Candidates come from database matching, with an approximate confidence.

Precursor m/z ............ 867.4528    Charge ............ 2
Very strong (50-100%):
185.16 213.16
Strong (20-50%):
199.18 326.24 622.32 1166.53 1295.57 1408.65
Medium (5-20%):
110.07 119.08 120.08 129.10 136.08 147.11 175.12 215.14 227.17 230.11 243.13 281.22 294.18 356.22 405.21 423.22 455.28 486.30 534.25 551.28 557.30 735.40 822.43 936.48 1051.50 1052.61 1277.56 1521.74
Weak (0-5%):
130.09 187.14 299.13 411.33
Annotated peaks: b2 213.16, a2 185.16, b3 326.24, y11 1295.57, y5 622.32, y12 1408.65, y10 1166.53, internal IL-CO 199.18, internal IL 227.17, y13 1521.74, y9 1051.50, y1-H2O 129.10, y2 294.18, y4 551.28, y8 936.48, y1 147.11, y6 735.40, Imm-F 120.08, y7 822.43, internal LE-CO 215.14, y3-H2O 405.21, y11-H2O 1277.56, internal ILE 356.22, internal LE 243.13, y3 423.22, internal VILE 455.28, y4-NH3 534.25, y1-NH3 130.09
Peptide: IVILEDDNSIAQEFK [confident]
Elemental formula: C77H124N18O27
Precursor error: +1.6 ppm
Intensity explained: 86%
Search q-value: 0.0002
Observed mass: 1732.891 Da

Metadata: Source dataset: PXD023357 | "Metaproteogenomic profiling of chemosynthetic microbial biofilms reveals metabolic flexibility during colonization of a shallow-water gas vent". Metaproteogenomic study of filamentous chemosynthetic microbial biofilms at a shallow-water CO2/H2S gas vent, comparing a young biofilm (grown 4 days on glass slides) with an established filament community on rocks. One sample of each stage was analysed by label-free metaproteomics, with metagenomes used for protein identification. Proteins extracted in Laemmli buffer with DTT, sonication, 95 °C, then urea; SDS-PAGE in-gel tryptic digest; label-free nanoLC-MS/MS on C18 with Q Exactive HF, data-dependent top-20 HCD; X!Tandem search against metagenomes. Conditions of this sample: organism: microbial mat metagenome (Epsilon- and Gammaproteobacteria); material: filamentous microbial biofilm; setting: shallow-water marine gas vent, about 3 m depth; extract: total protein, Laemmli buffer and urea, in-gel trypsin digest; method: label-free nanoLC-MS/MS, C18, Q Exactive HF, data-dependent acquisition. Protease for the digest: trypsin.